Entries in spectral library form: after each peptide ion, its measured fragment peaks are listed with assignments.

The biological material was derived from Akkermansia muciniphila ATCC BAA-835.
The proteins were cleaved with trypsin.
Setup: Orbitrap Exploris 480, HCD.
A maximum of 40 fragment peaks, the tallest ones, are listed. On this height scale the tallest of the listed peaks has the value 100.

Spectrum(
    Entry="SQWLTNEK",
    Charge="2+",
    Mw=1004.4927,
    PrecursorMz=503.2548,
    m_z=[105.066, 120.081, 129.102, 147.113, 159.092, 173.128, 175.119, 181.061, 188.103, 199.071, 207.113, 216.098, 244.165, 245.092, 258.144, 272.176, 276.156, 300.170, 341.219, 345.138, 373.171, 387.196, 390.198, 402.176, 412.255, 450.730, 474.220, 485.234, 491.245, 591.277, 604.329, 618.834, 644.304, 654.354, 713.421, 770.390, 772.397, 773.385, 790.409, 901.441],
    y=[60, 28, 18, 8, 19, 6, 5, 24, 6, 10, 5, 64, 7, 7, 7, 7, 6, 5, 11, 6, 7, 6, 18, 8, 6, 11, 6, 6, 52, 5, 47, 7, 6, 8, 5, 5, 7, 7, 100, 15],
    ion=["", "", "y1-H2O", "y1", "immonium W", "", "", "", "a2", "b2-NH3", "", "b2", "", "", "y2-H2O", "internal WL-CO", "y2", "internal WL", "", "internal TNE", "y3-NH3", "y6-NH3++", "y3", "b3", "", "y7-H2O++", "y4-NH3", "", "y4", "", "y5", "", "", "", "", "", "y6-H2O", "y6-NH3", "y6", "y7-NH3"]
)
ID confidence: almost certain

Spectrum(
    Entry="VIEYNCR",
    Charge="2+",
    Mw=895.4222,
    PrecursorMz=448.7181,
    m_z=[102.055, 110.071, 120.080, 129.102, 130.086, 136.075, 143.118, 147.113, 158.093, 175.119, 185.165, 186.087, 208.107, 209.105, 213.159, 215.139, 278.122, 375.145, 391.238, 392.165, 400.256, 413.218, 419.205, 422.264, 439.779, 440.262, 462.268, 506.234, 555.234, 561.337, 611.351, 620.334, 627.335, 666.266, 667.259, 668.398, 684.276, 726.410, 797.356, 799.507],
    y=[4, 8, 3, 20, 5, 5, 3, 7, 3, 9, 49, 4, 5, 3, 10, 4, 3, 5, 3, 3, 10, 3, 3, 3, 3, 3, 8, 4, 28, 5, 8, 6, 4, 8, 4, 3, 100, 4, 21, 4],
    ion=["immonium E", "", "", "", "", "immonium Y", "", "", "y1-NH3", "y1", "a2", "", "", "", "b2", "", "y4++", "y3-NH3", "", "", "", "", "", "", "", "", "", "", "y4", "", "", "", "", "y5-H2O", "", "", "y5", "", "y6", ""]
)
ID confidence: almost certain

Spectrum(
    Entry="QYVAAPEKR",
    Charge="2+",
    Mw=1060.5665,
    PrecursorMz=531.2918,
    m_z=[110.071, 129.102, 130.086, 147.113, 175.119, 191.119, 246.124, 247.106, 264.134, 265.160, 274.118, 287.137, 288.139, 292.131, 303.213, 373.187, 374.170, 385.729, 391.194, 422.721, 445.207, 496.244, 513.759, 514.319, 522.284, 522.779, 529.309, 600.346, 617.375, 671.382, 704.403, 707.381, 770.452, 803.426, 804.436, 844.435, 890.464, 915.486, 932.498, 933.523],
    y=[10, 61, 11, 21, 59, 8, 19, 20, 34, 8, 24, 9, 10, 17, 28, 11, 32, 10, 10, 29, 23, 9, 15, 19, 92, 62, 68, 45, 12, 100, 24, 13, 87, 11, 19, 13, 13, 8, 15, 11],
    ion=["", "", "", "", "y1", "", "", "", "a2", "y4++", "b2-H2O", "", "", "b2", "y2", "b3-H2O", "b3-NH3", "y7++", "b3", "", "b4-NH3", "", "", "", "precursor-H2O++", "precursor-NH3++", "y4", "y5", "", "y6", "", "", "y7", "", "", "", "", "", "", "y8"]
)
ID confidence: almost certain